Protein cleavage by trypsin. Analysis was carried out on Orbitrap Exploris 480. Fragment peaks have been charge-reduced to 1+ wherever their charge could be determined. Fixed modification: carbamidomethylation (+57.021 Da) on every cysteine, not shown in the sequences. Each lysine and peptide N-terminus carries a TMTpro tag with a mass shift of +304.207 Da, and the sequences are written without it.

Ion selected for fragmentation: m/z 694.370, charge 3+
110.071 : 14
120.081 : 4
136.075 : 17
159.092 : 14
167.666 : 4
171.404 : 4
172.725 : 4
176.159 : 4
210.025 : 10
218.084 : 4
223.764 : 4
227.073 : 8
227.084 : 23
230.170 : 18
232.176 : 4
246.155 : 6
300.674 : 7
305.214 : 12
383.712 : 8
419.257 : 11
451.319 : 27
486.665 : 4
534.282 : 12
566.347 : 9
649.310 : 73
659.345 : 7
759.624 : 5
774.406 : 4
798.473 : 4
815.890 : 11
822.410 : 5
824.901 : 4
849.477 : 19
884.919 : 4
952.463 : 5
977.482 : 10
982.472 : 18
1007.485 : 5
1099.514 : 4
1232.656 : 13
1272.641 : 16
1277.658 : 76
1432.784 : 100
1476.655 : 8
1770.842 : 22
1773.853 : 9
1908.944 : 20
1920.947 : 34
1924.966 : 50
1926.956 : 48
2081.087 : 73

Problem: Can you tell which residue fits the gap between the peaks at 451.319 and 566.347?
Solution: The match is aspartate (D): gap 115.028, residue mass 115.027.

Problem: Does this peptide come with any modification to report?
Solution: Modifications to report: none.

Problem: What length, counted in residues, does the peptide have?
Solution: It contains 13 residues.

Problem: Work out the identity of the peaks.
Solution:
451.319  y1 +K
566.347  y2 +D
849.477  y4 +PW
1432.784  y10
774.406  y11(2+) +D
419.257  b1 +N
534.282  b2 +D
649.310  b3 +D
815.890  b12(2+)
2081.087  p
159.092  W immonium
305.214  whole tag

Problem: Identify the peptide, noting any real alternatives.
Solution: NDDPATASRPWDK, 99%

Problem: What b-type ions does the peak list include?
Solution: b1, b2, b3 and b12.